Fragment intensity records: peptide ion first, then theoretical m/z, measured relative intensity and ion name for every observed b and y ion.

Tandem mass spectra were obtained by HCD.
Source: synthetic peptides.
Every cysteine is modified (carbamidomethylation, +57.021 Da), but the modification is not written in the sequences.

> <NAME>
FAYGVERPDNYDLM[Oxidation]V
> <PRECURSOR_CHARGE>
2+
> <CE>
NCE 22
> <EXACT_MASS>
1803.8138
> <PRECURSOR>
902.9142
|m/z (Th)|Rel. Int.|Annotation|
|---:|---:|---:|
|219.113|19|b2|
|265.122|93|y2|
|378.206|33|y3|
|382.176|11|b3|
|493.233|15|y4|
|538.266|11|b5|
|667.309|7|b6|
|770.857|52|b13^2+|
|793.861|44|y13^2+|
|823.410|81|b7|
|844.375|100|b14^2+|
|982.419|67|y8|
|1138.520|19|y9|
|1267.562|26|y10|
|1312.596|22|b11|
|1423.652|19|y12|
|1427.623|26|b12|
|1540.707|48|b13|

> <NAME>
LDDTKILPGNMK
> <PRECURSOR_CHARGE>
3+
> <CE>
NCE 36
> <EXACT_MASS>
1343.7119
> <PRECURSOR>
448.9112
|m/z (Th)|Rel. Int.|Annotation|
|---:|---:|---:|
|147.113|18|y1|
|229.118|9|b2|
|273.639|8|y5^2+|
|278.153|10|y2|
|344.145|7|b3|
|392.196|7|y3|
|445.193|9|b4|
|449.218|22|y4|
|546.270|100|y5|
|573.288|18|b5|
|616.321|2|y11^2+|
|659.354|33|y6|
|686.372|17|b6|
|772.439|13|y7|
|900.534|3|y8|

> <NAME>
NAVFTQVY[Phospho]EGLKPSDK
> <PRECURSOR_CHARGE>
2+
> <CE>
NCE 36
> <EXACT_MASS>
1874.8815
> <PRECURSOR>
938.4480
|m/z (Th)|Rel. Int.|Annotation|
|---:|---:|---:|
|147.113|10|y1|
|186.087|80|b2|
|262.140|13|y2|
|285.156|100|b3|
|349.172|13|y3|
|432.224|6|b4|
|446.225|87|y4|
|574.320|30|y5|
|744.425|16|y7|
|873.468|10|y8|
|1116.497|18|y9|
|1215.566|11|y10|
|1444.672|6|y12|

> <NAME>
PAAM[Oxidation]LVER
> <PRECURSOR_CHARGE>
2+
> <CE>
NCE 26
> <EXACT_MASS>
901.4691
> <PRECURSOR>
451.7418
|m/z (Th)|Rel. Int.|Annotation|
|---:|---:|---:|
|169.097|50|b2|
|175.119|14|y1|
|240.134|18|b3|
|304.162|8|y2|
|332.178|3|y5^2+|
|367.697|6|y6^2+|
|387.170|12|b4|
|403.230|17|y3|
|500.254|7|b5|
|516.314|25|y4|
|663.349|27|y5|
|728.365|5|b7|
|734.387|100|y6|
|805.424|79|y7|

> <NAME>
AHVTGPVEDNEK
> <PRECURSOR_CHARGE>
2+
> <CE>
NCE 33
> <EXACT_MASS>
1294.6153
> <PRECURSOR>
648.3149
|m/z (Th)|Rel. Int.|Annotation|
|---:|---:|---:|
|147.113|3|y1|
|209.103|100|b2|
|276.155|2|y2|
|308.172|38|b3|
|390.198|9|y3|
|409.219|6|b4|
|466.241|4|b5|
|505.225|9|y4|
|612.796|6|y11^2+|
|634.268|8|y5|
|662.362|2|b7|
|791.405|1|b8|
|830.389|11|y7|
|887.411|18|y8|
|906.432|2|b9|
|988.458|37|y9|
|1087.527|24|y10|

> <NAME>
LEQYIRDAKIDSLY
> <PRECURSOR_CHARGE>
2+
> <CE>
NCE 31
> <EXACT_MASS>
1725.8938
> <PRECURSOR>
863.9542
|m/z (Th)|Rel. Int.|Annotation|
|---:|---:|---:|
|182.081|15|y1|
|243.134|75|b2|
|295.165|25|y2|
|371.193|75|b3|
|495.256|10|b8^2+|
|534.256|25|b4|
|559.304|30|b9^2+|
|610.308|10|y5|
|615.846|80|b10^2+|
|647.340|10|b5|
|673.359|100|b11^2+|
|716.875|75|b12^2+|
|738.403|15|y6|
|742.891|25|y12^2+|
|773.417|70|b13^2+|
|803.441|20|b6|
|807.412|15|y13^2+|
|809.440|15|y7|
|918.468|65|b7|
|989.505|95|b8|
|1080.568|10|y9|
|1117.600|70|b9|
|1193.652|10|y10|
|1230.684|35|b10|
|1345.711|35|b11|
|1356.716|10|y11|
|1432.743|20|b12|

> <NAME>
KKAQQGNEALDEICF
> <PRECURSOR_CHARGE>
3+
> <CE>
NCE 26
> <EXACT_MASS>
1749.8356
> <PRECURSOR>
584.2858
|m/z (Th)|Rel. Int.|Annotation|
|---:|---:|---:|
|129.102|3|b2^2+|
|166.086|56|y1|
|326.117|60|y2|
|439.201|1|y3|
|478.251|2|b9^2+|
|534.793|6|b10^2+|
|592.307|15|b11^2+|
|656.828|75|b12^2+|
|713.370|100|b13^2+|
|793.386|53|b14^2+|
|884.458|1|b8|
|1068.580|1|b10|
|1312.649|1|b12|

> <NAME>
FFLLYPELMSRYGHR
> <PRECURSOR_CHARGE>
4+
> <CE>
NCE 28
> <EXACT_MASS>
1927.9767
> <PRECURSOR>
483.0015
|m/z (Th)|Rel. Int.|Annotation|
|---:|---:|---:|
|175.119|10|y1|
|295.144|23|b2|
|340.512|2|y8^3+|
|388.202|6|y6^2+|
|408.228|36|b3|
|415.877|66|y10^3+|
|453.722|27|y7^2+|
|470.231|3|y11^3+|
|510.264|53|y8^2+|
|521.312|12|b4|
|532.263|2|y4|
|574.785|42|y9^2+|
|623.311|100|y10^2+|
|684.376|7|b5|
|704.843|18|y11^2+|
|761.385|8|y12^2+|

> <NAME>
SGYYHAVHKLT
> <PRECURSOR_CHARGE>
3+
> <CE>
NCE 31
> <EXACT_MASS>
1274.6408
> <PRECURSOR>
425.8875
|m/z (Th)|Rel. Int.|Annotation|
|---:|---:|---:|
|120.066|100|y1|
|145.061|85|b2|
|233.150|39|y2|
|249.655|8|y4^2+|
|308.124|26|b3|
|334.708|28|y6^2+|
|361.245|55|y3|
|403.238|85|y7^2+|
|484.769|93|y8^2+|
|498.303|45|y4|
|522.257|24|b9^2+|
|566.301|47|y9^2+|
|578.799|10|b10^2+|
|594.812|85|y10^2+|
|597.372|18|y5|
|668.409|66|y6|
|805.468|37|y7|

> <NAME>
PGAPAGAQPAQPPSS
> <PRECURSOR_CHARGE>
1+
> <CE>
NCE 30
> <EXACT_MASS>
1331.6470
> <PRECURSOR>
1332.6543
|m/z (Th)|Rel. Int.|Annotation|
|---:|---:|---:|
|226.119|10|b3|
|290.135|10|y3|
|387.187|96|y4|
|394.208|11|b5|
|522.267|27|b7|
|650.326|79|b8|
|683.336|47|y7|
|747.378|9|b9|
|818.416|27|b10|
|946.474|100|b11|

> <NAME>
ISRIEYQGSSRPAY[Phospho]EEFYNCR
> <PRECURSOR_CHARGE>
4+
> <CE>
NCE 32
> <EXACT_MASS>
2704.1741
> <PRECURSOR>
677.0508
|m/z (Th)|Rel. Int.|Annotation|
|---:|---:|---:|
|175.119|6|y1|
|201.123|3|b2|
|300.179|3|b5^2+|
|306.632|8|y4^2+|
|335.150|13|y2|
|357.224|6|b3|
|380.166|10|y5^2+|
|381.711|5|b6^2+|
|445.740|5|b7^2+|
|449.193|56|y3|
|470.309|4|b4|
|474.251|2|b8^2+|
|599.351|58|b5|
|612.256|86|y4|
|639.333|10|b11^2+|
|714.768|2|y10^2+|
|723.378|9|b13^2+|
|759.324|42|y5|
|762.414|36|b6|
|792.819|2|y11^2+|
|835.693|5|y19^3+|
|836.335|21|y12^2+|
|844.893|16|b14^2+|
|864.704|28|y20^3+|
|879.851|20|y13^2+|
|888.367|12|y6|
|908.361|100|y14^2+|
|947.495|2|b8|
|972.391|2|y15^2+|
|973.936|72|b16^2+|
|1017.409|3|y7|
|1047.470|14|b17^2+|
|1428.529|4|y10|

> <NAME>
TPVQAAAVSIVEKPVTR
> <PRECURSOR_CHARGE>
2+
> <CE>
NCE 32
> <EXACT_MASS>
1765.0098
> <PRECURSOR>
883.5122
|m/z (Th)|Rel. Int.|Annotation|
|---:|---:|---:|
|175.119|8|y1|
|199.108|19|b2|
|276.167|2|y2|
|298.176|20|b3|
|426.235|31|b4|
|472.288|34|y4|
|497.272|25|b5|
|514.809|1|y9^2+|
|564.343|1|y10^2+|
|568.309|20|b6|
|599.861|3|y11^2+|
|600.383|35|y5|
|635.380|4|y12^2+|
|639.346|22|b7|
|670.898|5|y13^2+|
|729.425|17|y6|
|734.928|14|y14^2+|
|738.414|14|b8|
|784.462|8|y15^2+|
|825.446|2|b9|
|828.494|34|y7|
|832.988|15|y16^2+|
|938.531|1|b10|
|941.578|22|y8|
|1028.610|100|y9|
|1037.599|2|b11|
|1127.678|59|y10|
|1166.642|2|b12|
|1198.715|66|y11|
|1269.753|69|y12|
|1340.790|60|y13|
|1468.848|31|y14|
|1567.917|13|y15|

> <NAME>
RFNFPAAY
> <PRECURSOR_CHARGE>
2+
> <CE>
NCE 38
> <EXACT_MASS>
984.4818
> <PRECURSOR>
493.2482
|m/z (Th)|Rel. Int.|Annotation|
|---:|---:|---:|
|182.081|100|y1|
|253.118|21|y2|
|283.148|1|b4^2+|
|304.177|2|b2|
|331.674|1|b5^2+|
|418.220|35|b3|
|421.208|3|y4|
|565.288|99|b4|
|662.341|9|b5|
|733.378|75|b6|
|804.415|19|b7|